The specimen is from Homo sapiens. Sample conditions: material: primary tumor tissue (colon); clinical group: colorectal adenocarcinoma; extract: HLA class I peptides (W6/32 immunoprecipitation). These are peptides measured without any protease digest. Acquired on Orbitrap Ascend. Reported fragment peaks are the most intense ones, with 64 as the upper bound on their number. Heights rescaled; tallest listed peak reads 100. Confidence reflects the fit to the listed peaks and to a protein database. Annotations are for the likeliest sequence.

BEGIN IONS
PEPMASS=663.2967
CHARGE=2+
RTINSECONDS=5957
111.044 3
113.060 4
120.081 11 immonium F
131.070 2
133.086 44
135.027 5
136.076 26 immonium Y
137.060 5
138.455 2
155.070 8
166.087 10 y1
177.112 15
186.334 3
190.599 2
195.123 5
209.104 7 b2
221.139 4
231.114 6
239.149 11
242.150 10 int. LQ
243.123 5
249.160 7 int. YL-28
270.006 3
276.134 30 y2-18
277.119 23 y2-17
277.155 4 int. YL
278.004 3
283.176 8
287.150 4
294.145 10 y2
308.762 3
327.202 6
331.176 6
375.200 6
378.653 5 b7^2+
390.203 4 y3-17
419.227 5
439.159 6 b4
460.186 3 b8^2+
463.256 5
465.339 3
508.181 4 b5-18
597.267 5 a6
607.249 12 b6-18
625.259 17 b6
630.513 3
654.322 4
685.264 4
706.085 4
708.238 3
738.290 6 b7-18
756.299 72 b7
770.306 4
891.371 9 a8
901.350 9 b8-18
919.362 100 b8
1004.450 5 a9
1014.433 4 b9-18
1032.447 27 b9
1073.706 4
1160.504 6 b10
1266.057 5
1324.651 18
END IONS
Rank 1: AHDDSVMYLQF (very strong, 99%)
Elemental formula: C59H84N14O19S
Precursor mass error: +2.3 ppm
Bond coverage: 7 of 10
Protein match: WD repeat-containing protein 3 (WDR3, Q9UNX4)
Location: 631-641
Organism: Homo sapiens
Observed mass: 1324.579 Da
Order not shown by the fragments: A1-H2, S5-V6